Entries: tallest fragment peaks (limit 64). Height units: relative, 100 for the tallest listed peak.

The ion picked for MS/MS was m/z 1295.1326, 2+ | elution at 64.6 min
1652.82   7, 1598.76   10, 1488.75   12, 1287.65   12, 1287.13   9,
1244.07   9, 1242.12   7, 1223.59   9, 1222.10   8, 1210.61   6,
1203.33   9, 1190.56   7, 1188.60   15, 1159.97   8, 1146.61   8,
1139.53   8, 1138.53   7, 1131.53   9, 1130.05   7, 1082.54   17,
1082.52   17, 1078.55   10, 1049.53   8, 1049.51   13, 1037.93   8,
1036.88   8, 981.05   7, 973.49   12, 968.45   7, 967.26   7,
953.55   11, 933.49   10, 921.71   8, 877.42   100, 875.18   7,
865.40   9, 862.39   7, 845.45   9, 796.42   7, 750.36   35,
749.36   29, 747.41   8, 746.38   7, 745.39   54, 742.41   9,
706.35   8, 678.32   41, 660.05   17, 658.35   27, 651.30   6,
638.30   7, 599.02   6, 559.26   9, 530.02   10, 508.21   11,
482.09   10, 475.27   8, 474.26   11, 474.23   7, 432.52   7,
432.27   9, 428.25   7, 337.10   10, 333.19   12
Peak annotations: y2 333.19; y3 432.27; y5 658.35; y6 745.39; y8 973.49; y10 1188.60; y18++ 1049.51; b5 678.32; b6 749.36; b7 877.42; b4-H2O 474.23; b14-H2O 1598.76
Leading candidate: [Carbamidomethyl]-LASYWAQPQDALSQEVSPEVWK
Est. probability: 0.40
Observed mass: 2588.251 Da

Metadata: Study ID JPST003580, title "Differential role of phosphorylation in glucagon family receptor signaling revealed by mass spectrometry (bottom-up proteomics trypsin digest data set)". The material is from Homo sapiens. Experimental condition: strain: FreeStyle 293-F; material: cells; treatment: biotinylated GCGR antagonist; dose: 1 µM; time: 10 min. Digestion enzyme: trypsin.